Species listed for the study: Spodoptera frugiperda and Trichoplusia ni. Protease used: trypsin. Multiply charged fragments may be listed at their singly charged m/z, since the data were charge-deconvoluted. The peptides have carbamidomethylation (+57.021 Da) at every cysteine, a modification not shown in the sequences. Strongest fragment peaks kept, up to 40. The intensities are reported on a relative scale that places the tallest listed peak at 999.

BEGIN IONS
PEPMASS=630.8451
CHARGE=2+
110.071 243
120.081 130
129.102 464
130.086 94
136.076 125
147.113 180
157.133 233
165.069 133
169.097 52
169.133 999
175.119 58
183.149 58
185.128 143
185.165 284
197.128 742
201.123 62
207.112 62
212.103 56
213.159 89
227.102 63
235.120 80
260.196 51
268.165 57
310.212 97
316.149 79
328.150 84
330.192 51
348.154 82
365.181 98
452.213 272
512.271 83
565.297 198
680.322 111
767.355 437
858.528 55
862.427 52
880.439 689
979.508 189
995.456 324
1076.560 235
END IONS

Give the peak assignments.
y7+ 880.439; y1-H2O+ 129.102; y6+ 767.355; y3+ 452.213; y9+ 1076.560; a2+ 157.133; y4+ 565.297; y8+ 979.508; y1+ 147.113; b2+ 185.128; y5+ 680.322; y2+ 365.181; internal PVI 310.212; y1-NH3+ 130.086; internal PVISD 512.271; y2-NH3+ 348.154; internal ISD 316.149; internal APV 268.165; y7-H2O+ 862.427

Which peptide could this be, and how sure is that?
IAPVISDISW[Dioxidation]K
Conf.: strong, 90%

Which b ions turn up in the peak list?
b2.